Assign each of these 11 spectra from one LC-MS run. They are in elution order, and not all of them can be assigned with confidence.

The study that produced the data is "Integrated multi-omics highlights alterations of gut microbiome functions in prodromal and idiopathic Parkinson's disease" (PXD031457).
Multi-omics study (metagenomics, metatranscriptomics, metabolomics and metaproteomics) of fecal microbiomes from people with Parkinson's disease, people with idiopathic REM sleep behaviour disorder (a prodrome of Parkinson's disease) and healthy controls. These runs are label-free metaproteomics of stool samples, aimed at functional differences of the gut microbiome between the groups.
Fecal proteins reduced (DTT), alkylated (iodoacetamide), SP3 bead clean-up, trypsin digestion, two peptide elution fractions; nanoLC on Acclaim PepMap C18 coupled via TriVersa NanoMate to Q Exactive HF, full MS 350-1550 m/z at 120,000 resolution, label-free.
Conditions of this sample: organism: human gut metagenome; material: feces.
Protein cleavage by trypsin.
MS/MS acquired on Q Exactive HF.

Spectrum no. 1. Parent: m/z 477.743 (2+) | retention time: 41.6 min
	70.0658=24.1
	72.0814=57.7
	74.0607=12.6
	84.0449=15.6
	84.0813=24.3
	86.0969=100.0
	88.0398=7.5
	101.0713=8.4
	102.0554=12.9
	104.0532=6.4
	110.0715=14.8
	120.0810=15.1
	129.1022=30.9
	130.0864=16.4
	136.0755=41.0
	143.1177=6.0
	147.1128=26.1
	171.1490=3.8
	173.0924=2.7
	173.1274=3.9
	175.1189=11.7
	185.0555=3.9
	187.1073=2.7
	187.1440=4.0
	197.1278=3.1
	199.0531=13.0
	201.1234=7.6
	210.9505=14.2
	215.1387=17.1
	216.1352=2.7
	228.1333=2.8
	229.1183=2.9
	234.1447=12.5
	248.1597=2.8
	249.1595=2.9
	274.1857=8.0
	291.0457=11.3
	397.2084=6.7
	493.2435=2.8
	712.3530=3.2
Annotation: nothing assigned
Top candidate: unassigned
Precursor neutral mass: 953.471 Da

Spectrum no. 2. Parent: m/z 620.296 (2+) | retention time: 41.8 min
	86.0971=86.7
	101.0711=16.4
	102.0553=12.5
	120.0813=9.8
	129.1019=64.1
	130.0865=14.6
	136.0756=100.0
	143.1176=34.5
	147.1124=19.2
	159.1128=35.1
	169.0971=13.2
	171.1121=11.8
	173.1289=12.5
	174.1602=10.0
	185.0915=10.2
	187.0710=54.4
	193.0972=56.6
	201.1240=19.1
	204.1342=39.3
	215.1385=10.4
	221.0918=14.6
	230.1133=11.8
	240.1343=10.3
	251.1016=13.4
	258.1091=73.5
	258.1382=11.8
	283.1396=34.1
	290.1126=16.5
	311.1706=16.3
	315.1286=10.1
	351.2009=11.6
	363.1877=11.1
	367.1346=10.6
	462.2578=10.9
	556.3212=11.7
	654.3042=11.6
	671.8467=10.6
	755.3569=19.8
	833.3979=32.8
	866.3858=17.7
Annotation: 147.1124 -> y1 +K, 204.1342 -> y2 +G, 351.2009 -> y3 +F, 654.3042 -> y6 +STD, 755.3569 -> y7 +T, 187.0710 -> b2 +AD, 258.1091 -> b3 +A, 129.1019 -> y1-H2O, 130.0865 -> y1-NH3, 866.3858 -> y8-NH3, 230.1133 -> a3, 101.0711 -> Imm-Q, 120.0813 -> Imm-F
Top candidate: ADAVQTSTDFGK
Est. probability: 98%
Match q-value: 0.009; Precursor neutral mass: 1238.577 Da

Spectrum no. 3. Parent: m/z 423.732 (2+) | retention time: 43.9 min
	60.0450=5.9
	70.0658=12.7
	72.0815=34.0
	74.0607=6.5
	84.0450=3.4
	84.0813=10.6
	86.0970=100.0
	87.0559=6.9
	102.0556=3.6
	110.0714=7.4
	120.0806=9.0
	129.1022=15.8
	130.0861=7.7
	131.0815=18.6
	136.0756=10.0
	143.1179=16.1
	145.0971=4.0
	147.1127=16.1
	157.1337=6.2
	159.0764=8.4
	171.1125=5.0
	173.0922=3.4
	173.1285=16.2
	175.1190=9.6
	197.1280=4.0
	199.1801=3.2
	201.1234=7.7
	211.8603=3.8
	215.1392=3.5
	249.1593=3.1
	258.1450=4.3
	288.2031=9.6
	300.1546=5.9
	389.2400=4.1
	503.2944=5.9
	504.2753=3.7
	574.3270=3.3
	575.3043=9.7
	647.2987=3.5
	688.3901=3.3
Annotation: 147.1127 -> y1 +K, 389.2400 -> y3 +LE, 575.3043 -> y5 +AD, 688.3901 -> y6 +I, 159.0764 -> b2 +SA, 129.1022 -> y1-H2O, 130.0861 -> y1-NH3, 258.1450 -> y2-H2O, 60.0450 -> a1, 131.0815 -> a2, 300.1546 -> IAD internal, 84.0450 -> Imm-E-H2O, 84.0813 -> Imm-K-NH3, 86.0970 -> Imm-L/I, 102.0556 -> Imm-E
Top candidate: SAIADLEK
Est. probability: 85%
Next best: LSAADIEK, 5%
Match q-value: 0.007; Precursor neutral mass: 845.449 Da

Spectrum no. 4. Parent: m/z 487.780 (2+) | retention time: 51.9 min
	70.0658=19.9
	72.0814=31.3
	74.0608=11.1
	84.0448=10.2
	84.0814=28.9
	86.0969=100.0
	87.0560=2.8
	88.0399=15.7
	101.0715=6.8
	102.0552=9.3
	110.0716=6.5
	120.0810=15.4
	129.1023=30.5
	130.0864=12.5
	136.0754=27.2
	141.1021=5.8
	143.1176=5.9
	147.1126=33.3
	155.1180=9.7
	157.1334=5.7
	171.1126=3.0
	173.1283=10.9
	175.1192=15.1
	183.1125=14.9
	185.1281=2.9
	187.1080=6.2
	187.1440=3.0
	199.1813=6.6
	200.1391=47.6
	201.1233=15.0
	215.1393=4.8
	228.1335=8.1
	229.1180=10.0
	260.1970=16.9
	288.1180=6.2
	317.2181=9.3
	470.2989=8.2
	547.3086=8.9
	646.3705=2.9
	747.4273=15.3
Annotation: 147.1126 -> y1 +K, 260.1970 -> y2 +L, 317.2181 -> y3 +G, 547.3086 -> y5 +TE, 646.3705 -> y6 +V, 747.4273 -> y7 +T, 228.1335 -> b2 +NI, 129.1023 -> y1-H2O, 130.0864 -> y1-NH3, 87.0560 -> a1, 200.1391 -> a2, 143.1176 -> GL-CO internal, 171.1126 -> GL internal, 173.1283 -> TV-CO internal, 183.1125 -> TV-H2O internal, 187.1440 -> IT-CO internal, 201.1233 -> TV internal, 215.1393 -> IT internal, 288.1180 -> TEG internal, 72.0814 -> Imm-V, 74.0608 -> Imm-T, 84.0448 -> Imm-E-H2O, 84.0814 -> Imm-K-NH3, 86.0969 -> Imm-L/I, 102.0552 -> Imm-E
Top candidate: NITVTEGLK
Est. probability: 95%
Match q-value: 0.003; Precursor neutral mass: 973.545 Da

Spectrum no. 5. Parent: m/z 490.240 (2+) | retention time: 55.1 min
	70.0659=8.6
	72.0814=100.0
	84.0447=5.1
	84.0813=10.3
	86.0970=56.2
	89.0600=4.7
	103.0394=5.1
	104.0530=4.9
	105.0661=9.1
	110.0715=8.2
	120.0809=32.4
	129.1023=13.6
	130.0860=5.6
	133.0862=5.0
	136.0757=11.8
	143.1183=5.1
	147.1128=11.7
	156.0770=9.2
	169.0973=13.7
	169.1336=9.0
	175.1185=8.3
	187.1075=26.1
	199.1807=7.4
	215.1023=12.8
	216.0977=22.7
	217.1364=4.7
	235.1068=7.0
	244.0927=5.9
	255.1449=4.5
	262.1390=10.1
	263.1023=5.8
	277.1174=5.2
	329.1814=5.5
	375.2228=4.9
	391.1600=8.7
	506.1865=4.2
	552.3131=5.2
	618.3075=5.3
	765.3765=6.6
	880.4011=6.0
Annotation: nothing assigned
Top candidate: not identified
Precursor neutral mass: 978.465 Da

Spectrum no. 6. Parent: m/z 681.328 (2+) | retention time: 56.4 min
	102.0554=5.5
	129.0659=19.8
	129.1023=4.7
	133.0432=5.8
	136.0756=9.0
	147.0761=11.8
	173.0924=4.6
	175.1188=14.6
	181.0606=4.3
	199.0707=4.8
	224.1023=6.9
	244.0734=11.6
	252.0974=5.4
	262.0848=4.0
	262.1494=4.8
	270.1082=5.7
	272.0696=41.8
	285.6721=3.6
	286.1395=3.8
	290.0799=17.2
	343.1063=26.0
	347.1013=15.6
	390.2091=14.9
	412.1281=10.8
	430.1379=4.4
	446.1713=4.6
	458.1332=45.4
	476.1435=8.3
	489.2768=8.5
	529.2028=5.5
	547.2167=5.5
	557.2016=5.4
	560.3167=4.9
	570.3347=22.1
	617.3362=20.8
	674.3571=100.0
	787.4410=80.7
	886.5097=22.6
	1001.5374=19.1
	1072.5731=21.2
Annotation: nothing assigned
Top candidate: not identified
Precursor neutral mass: 1360.641 Da

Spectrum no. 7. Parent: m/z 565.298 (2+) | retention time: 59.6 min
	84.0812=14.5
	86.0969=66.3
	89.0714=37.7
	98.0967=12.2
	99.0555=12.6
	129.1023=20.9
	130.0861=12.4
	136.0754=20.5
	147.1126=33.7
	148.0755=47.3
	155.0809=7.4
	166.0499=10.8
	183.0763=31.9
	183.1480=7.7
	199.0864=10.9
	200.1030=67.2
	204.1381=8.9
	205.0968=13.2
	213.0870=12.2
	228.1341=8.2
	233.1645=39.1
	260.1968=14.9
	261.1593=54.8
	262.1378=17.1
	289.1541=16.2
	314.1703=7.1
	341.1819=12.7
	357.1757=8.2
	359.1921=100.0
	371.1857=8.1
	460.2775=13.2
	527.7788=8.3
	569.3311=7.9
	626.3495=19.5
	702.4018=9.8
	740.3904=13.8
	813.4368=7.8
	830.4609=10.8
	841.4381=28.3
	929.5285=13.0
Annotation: nothing assigned
Top candidate: not identified
Precursor neutral mass: 1128.581 Da

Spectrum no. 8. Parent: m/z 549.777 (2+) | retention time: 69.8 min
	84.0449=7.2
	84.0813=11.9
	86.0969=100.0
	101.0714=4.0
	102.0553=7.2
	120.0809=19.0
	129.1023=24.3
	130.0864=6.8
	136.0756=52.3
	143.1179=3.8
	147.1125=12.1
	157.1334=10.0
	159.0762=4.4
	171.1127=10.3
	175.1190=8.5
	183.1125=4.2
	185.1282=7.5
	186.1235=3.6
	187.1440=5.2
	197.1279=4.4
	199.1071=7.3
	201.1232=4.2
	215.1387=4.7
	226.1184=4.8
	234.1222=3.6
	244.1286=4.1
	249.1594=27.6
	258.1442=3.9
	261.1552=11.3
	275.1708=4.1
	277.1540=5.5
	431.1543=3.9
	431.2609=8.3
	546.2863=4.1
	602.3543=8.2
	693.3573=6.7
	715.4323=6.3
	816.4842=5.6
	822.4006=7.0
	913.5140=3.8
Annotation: 147.1125 -> y1 +K, 261.1552 -> y2 +N, 431.2609 -> y4 +GL, 546.2863 -> y5 +D, 693.3573 -> y6 +F, 822.4006 -> y7 +E, 277.1540 -> b2 +LY, 129.1023 -> y1-H2O, 130.0864 -> y1-NH3, 244.1286 -> y2-NH3, 249.1594 -> a2, 143.1179 -> GL-CO internal, 171.1127 -> GL internal, 84.0449 -> Imm-E-H2O, 84.0813 -> Imm-K-NH3, 86.0969 -> Imm-L/I, 102.0553 -> Imm-E, 120.0809 -> Imm-F, 136.0756 -> Imm-Y
Top candidate: LYEFDGLNK
Est. probability: 95%
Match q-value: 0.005; Precursor neutral mass: 1097.539 Da

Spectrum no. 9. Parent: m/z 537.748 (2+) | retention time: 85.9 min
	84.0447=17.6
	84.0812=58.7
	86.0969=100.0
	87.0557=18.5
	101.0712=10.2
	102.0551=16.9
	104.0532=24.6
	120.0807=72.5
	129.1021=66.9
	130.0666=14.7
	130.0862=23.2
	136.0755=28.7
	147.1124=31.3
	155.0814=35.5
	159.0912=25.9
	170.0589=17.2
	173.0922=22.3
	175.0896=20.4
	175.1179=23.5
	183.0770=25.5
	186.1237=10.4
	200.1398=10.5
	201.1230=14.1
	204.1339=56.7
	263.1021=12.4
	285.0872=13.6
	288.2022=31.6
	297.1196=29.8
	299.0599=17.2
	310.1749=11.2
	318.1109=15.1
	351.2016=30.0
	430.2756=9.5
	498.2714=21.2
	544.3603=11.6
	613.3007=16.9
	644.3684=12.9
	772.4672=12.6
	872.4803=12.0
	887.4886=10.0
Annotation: 147.1124 -> y1 +K, 204.1339 -> y2 +G, 351.2016 -> y3 +F, 498.2714 -> y4 +F, 613.3007 -> y5 +D, 129.1021 -> y1-H2O, 130.0862 -> y1-NH3, 186.1237 -> y2-H2O, 183.0770 -> b2-H2O, 297.1196 -> b3-H2O, 102.0551 -> a1, 173.0922 -> a2, 84.0447 -> Imm-E-H2O, 84.0812 -> Imm-K-NH3, 87.0557 -> Imm-N, 120.0807 -> Imm-F
Top candidate: EANFDFFGK
Est. probability: 95%
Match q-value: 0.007; Precursor neutral mass: 1073.481 Da

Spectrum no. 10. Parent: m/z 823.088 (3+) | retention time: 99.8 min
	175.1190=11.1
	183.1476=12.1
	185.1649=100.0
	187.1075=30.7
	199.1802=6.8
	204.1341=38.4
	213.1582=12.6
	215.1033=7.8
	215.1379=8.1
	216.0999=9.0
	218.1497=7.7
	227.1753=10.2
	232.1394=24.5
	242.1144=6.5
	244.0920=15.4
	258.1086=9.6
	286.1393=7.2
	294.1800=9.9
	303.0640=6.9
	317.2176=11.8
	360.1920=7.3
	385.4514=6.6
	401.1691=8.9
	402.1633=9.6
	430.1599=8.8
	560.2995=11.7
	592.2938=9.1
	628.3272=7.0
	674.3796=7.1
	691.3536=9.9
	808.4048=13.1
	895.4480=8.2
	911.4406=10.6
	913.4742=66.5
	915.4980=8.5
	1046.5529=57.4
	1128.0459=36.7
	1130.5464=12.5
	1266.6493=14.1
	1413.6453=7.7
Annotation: nothing assigned
Top candidate: no reliable match
Precursor neutral mass: 2466.242 Da

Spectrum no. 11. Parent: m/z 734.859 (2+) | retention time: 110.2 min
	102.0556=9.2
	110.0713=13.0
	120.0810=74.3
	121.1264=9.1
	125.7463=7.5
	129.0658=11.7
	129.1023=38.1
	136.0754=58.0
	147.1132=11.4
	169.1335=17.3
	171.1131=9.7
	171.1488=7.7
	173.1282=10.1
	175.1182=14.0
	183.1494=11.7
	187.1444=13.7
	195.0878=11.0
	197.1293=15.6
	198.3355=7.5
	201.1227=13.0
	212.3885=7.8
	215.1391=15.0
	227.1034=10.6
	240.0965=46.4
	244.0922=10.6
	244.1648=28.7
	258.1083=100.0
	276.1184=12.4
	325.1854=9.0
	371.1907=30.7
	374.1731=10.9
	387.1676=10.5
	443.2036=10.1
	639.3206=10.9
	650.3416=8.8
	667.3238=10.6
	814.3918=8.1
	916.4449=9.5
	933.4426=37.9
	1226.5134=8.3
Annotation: nothing assigned
Top candidate: unassigned
Precursor neutral mass: 1467.703 Da